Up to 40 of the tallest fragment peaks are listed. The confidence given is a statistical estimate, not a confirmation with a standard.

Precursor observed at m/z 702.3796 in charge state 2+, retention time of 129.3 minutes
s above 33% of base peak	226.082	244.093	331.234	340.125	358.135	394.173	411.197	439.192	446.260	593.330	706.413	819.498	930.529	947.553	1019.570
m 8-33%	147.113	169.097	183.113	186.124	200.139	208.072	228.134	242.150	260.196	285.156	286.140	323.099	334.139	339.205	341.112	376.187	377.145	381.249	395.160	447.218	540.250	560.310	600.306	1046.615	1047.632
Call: ENNVQIIFDALK
Chance of being right: 99%
Mods: none; Calculated mass: 1402.7456 Da; Error: -0.7 ppm; Share of listed intensity explained: 70%; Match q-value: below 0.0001; From protein: Lipoate-protein ligase A (lplA, P60809); Observed mass: 1402.745 Da; Residues the ladder does not order: E1-N2
Fragment assignments: 947.553 = y8, 706.413 = y6, 340.125 = b3-H2O, 593.330 = y5, 819.498 = y7, 244.093 = b2, 930.529 = y8-NH3, 358.135 = b3, 226.082 = b2-H2O, 446.260 = y4, 439.192 = b4-H2O, 331.234 = y3, 334.139 = internal FDA, 147.113 = y1, 341.112 = b3-NH3, 200.139 = internal VQ-CO, 1046.615 = y9, 376.187 = internal IFD, 228.134 = internal VQ, 260.196 = y2, 242.150 = internal QI

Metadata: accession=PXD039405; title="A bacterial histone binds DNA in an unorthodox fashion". Sample details: organism: Bdellovibrio bacteriovorus; material: cells; extract: whole cell extract; method: Q Exactive, HCD, 120 min gradient. The sample was digested using trypsin. For these spectra the fragmentation method was HCD.